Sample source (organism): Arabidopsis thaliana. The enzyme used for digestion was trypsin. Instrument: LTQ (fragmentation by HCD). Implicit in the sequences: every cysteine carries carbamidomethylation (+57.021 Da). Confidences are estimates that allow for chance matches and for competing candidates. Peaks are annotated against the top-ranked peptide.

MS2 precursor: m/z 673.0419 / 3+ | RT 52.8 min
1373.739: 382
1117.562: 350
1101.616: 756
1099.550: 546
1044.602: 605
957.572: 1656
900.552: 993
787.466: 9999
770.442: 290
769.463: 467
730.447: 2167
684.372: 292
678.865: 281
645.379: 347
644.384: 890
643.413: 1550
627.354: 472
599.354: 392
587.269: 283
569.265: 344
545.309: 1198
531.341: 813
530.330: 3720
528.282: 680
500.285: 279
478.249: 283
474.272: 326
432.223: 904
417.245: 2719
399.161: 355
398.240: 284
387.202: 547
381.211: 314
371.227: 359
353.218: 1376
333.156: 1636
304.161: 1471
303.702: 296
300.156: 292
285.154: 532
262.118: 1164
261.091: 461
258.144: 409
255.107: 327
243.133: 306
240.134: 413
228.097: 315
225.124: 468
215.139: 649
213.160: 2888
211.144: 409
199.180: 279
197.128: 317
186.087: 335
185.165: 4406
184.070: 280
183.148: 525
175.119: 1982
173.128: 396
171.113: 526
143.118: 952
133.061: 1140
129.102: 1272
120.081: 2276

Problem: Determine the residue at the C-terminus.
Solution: That is arginine (R).

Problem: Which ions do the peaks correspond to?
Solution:
120.081: immonium F
143.118: int(AV-28)
171.113: int(AV)
175.119: y(1)
185.165: a(2)
186.087: int(NA)
213.160: b(2)
215.139: int(LE-28)
225.124: int(LE-18)
240.134: int(SGL-18)
243.133: int(LE)
258.144: int(SGL)
262.118: int(FN)
285.154: int(NAV)
304.161: y(2)
333.156: int(FNA)
371.227: int(LGSL)
417.245: y(3)
432.223: int(VFNA)
474.272: b(4)
528.282: b(5)-17
530.330: y(4)
545.309: b(5)
627.354: b(6)-17
643.413: y(5)
678.865: y(15)-17^2
684.372: b(7)-17
730.447: y(6)
769.463: y(7)-18
770.442: y(7)-17
787.466: y(7)
900.552: y(8)
957.572: y(9)
1044.602: y(10)
1099.550: b(13)-18
1101.616: y(11)
1117.562: b(13)
1373.739: y(15)

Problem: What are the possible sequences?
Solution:
- LVFNAVGGGTGSGLGSLLLER [0.99]

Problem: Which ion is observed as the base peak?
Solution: The annotation at m/z 787.466 is y(7), which stands for the last 7 residues (GSLLLER), charge 1+.

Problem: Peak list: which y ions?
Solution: y1, y2, y3, y4, y5, y6, y7, y8, y9, y10, y11 and y15.

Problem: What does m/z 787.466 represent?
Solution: The annotation at m/z 787.466 is y(7), which stands for the last 7 residues (GSLLLER), charge 1+.

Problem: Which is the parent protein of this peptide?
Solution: Tubulin alpha-2 chain (TUBA2, B9DGT7), residues 136 to 156; the same sequence is also encoded elsewhere (other genes: 7).